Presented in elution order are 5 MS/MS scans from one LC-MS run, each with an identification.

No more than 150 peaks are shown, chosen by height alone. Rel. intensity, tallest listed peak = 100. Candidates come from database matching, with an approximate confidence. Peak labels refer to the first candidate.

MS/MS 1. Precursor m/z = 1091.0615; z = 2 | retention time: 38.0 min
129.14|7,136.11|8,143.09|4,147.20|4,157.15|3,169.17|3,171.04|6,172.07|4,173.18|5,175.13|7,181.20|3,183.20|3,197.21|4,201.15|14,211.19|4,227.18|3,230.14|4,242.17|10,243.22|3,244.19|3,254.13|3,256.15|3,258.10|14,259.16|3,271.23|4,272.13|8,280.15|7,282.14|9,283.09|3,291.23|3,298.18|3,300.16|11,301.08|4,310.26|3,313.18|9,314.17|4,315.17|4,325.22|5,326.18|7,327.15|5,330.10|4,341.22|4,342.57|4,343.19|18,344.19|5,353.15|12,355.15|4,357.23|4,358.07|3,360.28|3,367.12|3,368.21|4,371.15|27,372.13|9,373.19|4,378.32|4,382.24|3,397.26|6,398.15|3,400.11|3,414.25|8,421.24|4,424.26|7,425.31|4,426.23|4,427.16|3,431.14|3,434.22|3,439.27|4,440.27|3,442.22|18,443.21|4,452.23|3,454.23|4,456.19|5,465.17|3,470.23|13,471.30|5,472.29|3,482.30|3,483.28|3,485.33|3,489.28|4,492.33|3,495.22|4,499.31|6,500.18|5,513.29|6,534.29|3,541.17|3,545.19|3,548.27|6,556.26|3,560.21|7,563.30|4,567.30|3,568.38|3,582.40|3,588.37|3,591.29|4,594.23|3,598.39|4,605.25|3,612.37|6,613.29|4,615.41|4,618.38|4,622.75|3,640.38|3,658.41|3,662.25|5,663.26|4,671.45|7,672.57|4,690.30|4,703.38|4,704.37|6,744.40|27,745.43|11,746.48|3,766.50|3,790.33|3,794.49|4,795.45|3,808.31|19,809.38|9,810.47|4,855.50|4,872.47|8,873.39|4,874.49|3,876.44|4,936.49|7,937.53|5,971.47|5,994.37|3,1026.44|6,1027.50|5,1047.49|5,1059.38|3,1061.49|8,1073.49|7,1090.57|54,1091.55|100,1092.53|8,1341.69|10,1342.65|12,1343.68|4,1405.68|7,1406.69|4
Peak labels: y1 +K 147.20; y3 +SG 291.23; y4 +S 378.32; y5 +S 465.17; y8 +PVM(+15.99) 808.31; y9 +K 936.49; y13 1405.68; b2 +EA 201.15; b3 +V 300.16; b4 +A 371.15; b5 +A 442.22; b7 +IG 612.37; b9 +YP 872.47; y1-H2O 129.14; y8-H2O 790.33; b3-H2O 282.14; b4-H2O 353.15; b5-H2O 424.26; a2 173.18; a3 272.13; a4 343.19; a5 414.25; immonium Y 136.11; b4 isotope 372.13; b5 isotope 443.21; y8 isotope 809.38; b9 isotope 873.39; y9 isotope 937.53; y13 isotope 1406.69
Ranked matches:
#1 EAVAAIGYPC(+57.02)IVKPVM(+15.99)SSSGK as its M+1 isotope - confident
Backbone bonds with an ion: 13 of 20 | From protein: Formate-dependent phosphoribosylglycinamide formyltransferase (purT, Q8XCJ9) | Stretches of unproven order: E1-A2, I6-G7, C10-V12, P14-M16, S19-G20

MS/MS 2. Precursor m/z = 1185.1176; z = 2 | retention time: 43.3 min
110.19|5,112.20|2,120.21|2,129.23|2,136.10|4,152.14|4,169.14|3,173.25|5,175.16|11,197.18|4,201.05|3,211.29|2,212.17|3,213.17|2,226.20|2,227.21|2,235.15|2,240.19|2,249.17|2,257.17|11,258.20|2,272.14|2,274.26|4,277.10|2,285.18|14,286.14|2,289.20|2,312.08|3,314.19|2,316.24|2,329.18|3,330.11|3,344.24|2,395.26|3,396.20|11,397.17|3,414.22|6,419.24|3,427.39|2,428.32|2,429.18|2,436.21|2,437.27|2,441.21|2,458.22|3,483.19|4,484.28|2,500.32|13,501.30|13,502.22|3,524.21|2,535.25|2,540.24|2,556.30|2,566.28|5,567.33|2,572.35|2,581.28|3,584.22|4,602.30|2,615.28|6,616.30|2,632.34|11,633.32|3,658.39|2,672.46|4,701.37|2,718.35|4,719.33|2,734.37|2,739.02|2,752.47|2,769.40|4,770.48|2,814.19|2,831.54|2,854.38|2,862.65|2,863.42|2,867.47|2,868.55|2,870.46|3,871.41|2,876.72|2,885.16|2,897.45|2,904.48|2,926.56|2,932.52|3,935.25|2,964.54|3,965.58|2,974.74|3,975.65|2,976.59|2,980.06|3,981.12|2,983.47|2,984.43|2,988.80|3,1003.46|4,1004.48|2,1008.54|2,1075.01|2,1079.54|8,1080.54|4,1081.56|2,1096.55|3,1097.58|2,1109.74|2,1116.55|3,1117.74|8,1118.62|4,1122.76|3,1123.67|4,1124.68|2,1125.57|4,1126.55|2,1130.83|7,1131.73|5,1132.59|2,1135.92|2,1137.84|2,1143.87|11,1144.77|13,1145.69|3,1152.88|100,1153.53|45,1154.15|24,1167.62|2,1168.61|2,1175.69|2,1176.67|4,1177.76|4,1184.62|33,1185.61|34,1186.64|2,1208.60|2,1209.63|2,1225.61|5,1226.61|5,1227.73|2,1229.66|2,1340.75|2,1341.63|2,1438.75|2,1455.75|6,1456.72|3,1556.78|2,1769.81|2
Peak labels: y1 +R 175.16; y2 +N 289.20; y3 +F 436.21; y5 +PV 632.34; y6 +H 769.40; y7 +T 870.46; y8 +L 983.47; y9 +I 1096.55; y10 +E 1225.61; y11 +D 1340.75; y12 +D 1455.75; b2 +SI 201.05; b3 +Q 329.18; y2-NH3 272.14; y3-NH3 419.24; y5-NH3 615.28; y9-NH3 1079.54; y10-NH3 1208.60; b3-NH3 312.08; b10-H2O 1125.57; a2 173.25; precursor-H2O++ 1175.69; immonium H 110.19; y5 isotope 633.32; y6 isotope 770.48; y8 isotope 984.43; y9-NH3 isotope 1080.54; y9 isotope 1097.58; y10-NH3 isotope 1209.63; y11 isotope 1341.63; y12 isotope 1456.72
Ranked matches:
#1 SIQPAM(+15.99)LRDDEILTHPVFNR as its M+1 isotope - confident
Backbone bonds with an ion: 13 of 19 | From protein: Glycine dehydrogenase (decarboxylating) (gcvP, Q8XD33) | Stretches of unproven order: S1-I2, P4-R8, P16-V17

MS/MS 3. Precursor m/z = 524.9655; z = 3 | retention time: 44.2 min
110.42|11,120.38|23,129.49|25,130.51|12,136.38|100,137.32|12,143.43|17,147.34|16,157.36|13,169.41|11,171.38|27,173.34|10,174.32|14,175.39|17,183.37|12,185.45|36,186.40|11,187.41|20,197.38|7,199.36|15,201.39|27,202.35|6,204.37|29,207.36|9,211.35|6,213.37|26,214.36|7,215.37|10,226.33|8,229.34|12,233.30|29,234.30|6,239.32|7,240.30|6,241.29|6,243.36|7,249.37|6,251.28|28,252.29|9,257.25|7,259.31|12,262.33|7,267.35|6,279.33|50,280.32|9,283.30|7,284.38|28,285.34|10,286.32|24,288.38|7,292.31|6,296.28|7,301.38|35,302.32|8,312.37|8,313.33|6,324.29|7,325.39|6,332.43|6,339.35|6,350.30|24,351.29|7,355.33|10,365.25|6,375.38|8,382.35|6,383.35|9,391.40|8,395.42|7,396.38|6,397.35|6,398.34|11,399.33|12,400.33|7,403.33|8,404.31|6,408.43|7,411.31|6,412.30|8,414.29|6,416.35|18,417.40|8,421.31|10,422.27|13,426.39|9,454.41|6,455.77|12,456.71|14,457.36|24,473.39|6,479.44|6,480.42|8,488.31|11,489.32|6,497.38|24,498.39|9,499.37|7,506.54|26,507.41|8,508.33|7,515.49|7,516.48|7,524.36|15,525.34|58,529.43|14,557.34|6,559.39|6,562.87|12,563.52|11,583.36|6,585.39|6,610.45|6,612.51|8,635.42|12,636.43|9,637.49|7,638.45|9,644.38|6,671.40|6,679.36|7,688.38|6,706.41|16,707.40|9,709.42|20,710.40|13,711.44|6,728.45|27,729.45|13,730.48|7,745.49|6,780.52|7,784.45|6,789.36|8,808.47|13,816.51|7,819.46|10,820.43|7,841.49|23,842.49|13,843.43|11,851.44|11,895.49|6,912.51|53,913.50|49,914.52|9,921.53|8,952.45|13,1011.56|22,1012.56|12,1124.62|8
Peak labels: y1 +K 147.34; y2 +G 204.37; y4 +PN(+0.98) 416.35; y6 +RV 671.40; y7 +G 728.45; y8 +I 841.49; y9 +A 912.51; y9++ 456.71; y10 +V 1011.56; y10++ 506.54; y11 +L 1124.62; y11++ 562.87; y12++ +V 612.51; b2 +YD 279.33; b3 +A 350.30; y3-H2O 301.38; y8++ or a4 421.31; immonium Y 136.38; b3 isotope 351.29; y7 isotope 729.45; y8 isotope 842.49; y10 isotope 1012.56
Ranked matches:
#1 YDAVLVAIGRVPN(+0.98)GK - confident
Error: +4.8 ppm | Backbone bonds with an ion: 11 of 14 | From protein: Dihydrolipoyl dehydrogenase (lpdA, P0A9P2) | Stretches of unproven order: Y1-D2, R10-V11, P12-N13

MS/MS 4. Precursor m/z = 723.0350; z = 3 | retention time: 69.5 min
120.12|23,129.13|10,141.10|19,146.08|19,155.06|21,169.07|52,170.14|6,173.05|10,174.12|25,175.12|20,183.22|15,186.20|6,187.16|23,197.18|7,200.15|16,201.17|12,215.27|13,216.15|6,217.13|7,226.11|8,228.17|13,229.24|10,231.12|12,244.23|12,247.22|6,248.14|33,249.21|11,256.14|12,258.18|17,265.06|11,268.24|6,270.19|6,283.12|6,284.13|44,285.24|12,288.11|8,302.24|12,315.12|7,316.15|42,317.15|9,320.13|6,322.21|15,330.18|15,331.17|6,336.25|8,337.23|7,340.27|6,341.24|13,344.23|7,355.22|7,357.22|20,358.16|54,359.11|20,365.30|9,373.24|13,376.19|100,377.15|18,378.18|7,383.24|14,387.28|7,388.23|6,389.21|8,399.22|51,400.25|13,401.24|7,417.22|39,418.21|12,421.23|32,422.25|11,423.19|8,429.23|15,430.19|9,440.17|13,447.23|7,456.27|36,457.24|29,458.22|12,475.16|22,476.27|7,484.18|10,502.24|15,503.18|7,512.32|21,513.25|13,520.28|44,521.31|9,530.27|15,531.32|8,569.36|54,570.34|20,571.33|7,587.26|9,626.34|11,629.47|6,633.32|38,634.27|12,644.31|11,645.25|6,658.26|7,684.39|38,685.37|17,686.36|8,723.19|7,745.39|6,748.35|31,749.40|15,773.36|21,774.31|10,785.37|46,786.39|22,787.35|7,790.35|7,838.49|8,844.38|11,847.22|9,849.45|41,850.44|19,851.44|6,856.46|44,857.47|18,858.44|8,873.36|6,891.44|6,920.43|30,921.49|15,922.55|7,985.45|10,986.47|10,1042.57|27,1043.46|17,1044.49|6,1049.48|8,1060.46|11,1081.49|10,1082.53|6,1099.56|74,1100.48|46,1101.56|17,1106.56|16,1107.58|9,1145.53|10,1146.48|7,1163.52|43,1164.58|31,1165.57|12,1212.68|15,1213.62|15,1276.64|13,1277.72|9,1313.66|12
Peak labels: y1 +R 175.12; y2 +M(+15.99) 322.21; y3 +V 421.23; y4 +V 520.28; y5 +I 633.32; y6 +D 748.35; y7 +T 849.45; y8 +A 920.43; y9 +E 1049.48; y10 +G 1106.56; y11 +G 1163.52; y12 +L 1276.64; y16++ 847.22; b2 +GW(+3.99) 248.14; b3 +Q 376.19; b4 +V 475.16; b7 +PAF 790.35; b8 +T 891.44; y4-H2O 502.24; b3-H2O 358.16; b6-NH3 626.34; b7-NH3 773.36; b9-H2O 986.47; a4 447.23; immonium F 120.12; b3 isotope 377.15; y3 isotope 422.25; b4 isotope 476.27; y4-H2O isotope 503.18; y4 isotope 521.31; y5 isotope 634.27; y6 isotope 749.40; b7-NH3 isotope 774.31; y7 isotope 850.44; y8 isotope 921.49; y10 isotope 1107.58; y11 isotope 1164.58; y12 isotope 1277.72
Ranked matches:
#1 GW(+3.99)QVPAFTLGGEATDIVVM(+15.99)R - fairly confident
Error: +2.4 ppm | Backbone bonds with an ion: 16 of 19 | Stretches of unproven order: G1-W2, P5-F7

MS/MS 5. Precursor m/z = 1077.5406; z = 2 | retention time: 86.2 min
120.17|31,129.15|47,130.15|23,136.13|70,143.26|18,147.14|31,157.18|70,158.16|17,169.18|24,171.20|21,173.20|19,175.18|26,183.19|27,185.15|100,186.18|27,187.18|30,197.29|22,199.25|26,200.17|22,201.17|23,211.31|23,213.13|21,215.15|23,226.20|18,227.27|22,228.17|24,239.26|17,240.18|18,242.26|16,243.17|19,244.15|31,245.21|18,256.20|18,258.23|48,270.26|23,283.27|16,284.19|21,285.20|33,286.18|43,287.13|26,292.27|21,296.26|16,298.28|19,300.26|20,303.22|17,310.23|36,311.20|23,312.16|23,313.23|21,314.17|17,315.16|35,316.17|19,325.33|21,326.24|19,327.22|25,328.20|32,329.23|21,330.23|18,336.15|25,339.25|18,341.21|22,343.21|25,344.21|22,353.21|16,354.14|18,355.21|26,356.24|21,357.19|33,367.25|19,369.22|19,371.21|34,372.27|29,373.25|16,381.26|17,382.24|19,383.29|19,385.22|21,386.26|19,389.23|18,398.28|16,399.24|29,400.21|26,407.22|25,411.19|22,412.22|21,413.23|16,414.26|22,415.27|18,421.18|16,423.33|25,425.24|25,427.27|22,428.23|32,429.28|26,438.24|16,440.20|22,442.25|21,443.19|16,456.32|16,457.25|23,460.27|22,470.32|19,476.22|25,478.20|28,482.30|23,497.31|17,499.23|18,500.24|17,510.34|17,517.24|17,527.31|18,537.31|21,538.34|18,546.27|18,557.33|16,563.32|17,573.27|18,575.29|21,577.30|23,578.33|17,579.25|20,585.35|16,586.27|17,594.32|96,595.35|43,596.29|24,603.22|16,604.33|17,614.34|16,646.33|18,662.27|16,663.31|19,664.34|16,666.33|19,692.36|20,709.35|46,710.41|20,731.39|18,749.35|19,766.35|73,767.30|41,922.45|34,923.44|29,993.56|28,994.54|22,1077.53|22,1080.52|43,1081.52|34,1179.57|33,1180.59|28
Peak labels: y1 +K 147.14; y2 +Y 310.23; y3 +L 423.33; y4 +N 537.31; y5 +G 594.32; y6 +N(+0.98) 709.35; y7 +G 766.35; y9 +GV 922.45; y10 +A 993.56; y11 +S 1080.52; y12 +V 1179.57; b2 +AL 185.15; b3 +V 284.19; b4 +D 399.24; b5 +A 470.32; b6 +G 527.31; y1-H2O 129.15; y5-NH3 577.30; y6-NH3 692.36; y7-NH3 749.35; b4-H2O 381.26; a2 157.18; a3 256.20; a4 371.21; a5 442.25; immonium Y 136.13; y5 isotope 595.35; y6 isotope 710.41; y7 isotope 767.30; y10 isotope 994.54; y11 isotope 1081.52; y12 isotope 1180.59
Ranked matches:
#1 ALVDAGYDGIVSAGVGN(+0.98)GNLYK - fairly confident
#2 ALVDAGYDGIVSAGVGNGN(+0.98)LYK - doubtful
The site of the modification is ambiguous.
Error: +1.2 ppm | Backbone bonds with an ion: 16 of 21 | From protein: L-asparaginase 2 (ansB, P00805) | Stretches of unproven order: A1-L2, Y7-I10, G14-V15

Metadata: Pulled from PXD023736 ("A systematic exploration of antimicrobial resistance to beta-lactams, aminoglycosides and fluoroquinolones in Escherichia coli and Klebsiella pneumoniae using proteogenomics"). Sample source (organism): Escherichia coli. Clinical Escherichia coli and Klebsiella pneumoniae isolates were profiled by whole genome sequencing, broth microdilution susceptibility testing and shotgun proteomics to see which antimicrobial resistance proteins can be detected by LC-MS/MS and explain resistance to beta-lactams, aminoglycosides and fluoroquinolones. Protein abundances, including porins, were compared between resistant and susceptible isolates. Recorded for this sample: material: cell pellet; medium: Mueller-Hinton II broth; time: overnight culture. Cleavage enzyme: trypsin. Fragmentation by HCD; spectra measured on Orbitrap Fusion Lumos. The fragment scans are low resolution (about ±0.5 m/z).